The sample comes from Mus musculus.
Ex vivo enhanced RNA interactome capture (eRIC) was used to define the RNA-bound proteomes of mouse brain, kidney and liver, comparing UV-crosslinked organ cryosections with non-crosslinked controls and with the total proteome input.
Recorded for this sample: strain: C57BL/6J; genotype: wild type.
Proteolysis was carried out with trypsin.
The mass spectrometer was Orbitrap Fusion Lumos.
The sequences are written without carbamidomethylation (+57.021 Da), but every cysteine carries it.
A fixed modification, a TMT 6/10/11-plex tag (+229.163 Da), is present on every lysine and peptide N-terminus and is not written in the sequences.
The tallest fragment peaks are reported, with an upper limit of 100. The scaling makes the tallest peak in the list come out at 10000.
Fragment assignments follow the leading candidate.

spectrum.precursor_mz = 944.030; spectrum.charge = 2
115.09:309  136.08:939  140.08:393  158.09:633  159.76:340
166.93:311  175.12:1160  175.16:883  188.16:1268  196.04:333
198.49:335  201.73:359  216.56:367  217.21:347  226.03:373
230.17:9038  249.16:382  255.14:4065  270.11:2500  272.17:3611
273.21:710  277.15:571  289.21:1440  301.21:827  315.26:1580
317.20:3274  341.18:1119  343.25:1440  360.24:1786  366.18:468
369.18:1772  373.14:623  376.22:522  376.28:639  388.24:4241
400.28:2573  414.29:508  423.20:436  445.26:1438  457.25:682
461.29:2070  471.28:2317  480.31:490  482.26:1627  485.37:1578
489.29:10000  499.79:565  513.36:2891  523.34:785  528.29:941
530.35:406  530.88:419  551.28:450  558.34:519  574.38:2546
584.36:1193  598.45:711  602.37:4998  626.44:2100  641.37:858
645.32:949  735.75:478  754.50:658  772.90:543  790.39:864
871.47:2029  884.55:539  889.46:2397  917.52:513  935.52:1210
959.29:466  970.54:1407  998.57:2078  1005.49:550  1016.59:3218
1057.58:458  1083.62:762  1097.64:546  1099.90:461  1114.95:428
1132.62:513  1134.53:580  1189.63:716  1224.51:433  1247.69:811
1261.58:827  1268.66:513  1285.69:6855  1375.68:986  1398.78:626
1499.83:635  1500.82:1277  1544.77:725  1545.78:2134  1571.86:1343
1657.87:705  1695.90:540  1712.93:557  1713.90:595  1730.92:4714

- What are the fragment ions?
  immonium Y at 136.08; y1-NH3 at 158.09; y1 at 175.12; cleaved tag at 230.17; int. LY-CO at 249.16; y2-NH3 at 255.14; int. PGD at 270.11; y2 at 272.17; int. LY at 277.15; a1 at 289.21; b1 at 317.20; a2 at 360.24; int. PGDV at 369.18; int. VLY at 376.22; b2 at 388.24; y4 at 457.25; a3 at 461.29; b3-H2O at 471.28; int. PGDVL at 482.26; b3 at 489.29; y5 at 528.29; a4 at 574.38; b4-H2O at 584.36; b4 at 602.37; y6 at 641.37; int. PGDVLY at 645.32; b7 at 871.47; y8 at 917.52; p-NH3++ at 935.52; b8 at 970.54; y9 at 1016.59; b9 at 1083.62; y12-NH3 at 1268.66; y12 at 1285.69; y13 at 1398.78; y14 at 1499.83; b15 at 1712.93

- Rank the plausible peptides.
  SATIPGDVLYIAGQPR - 99%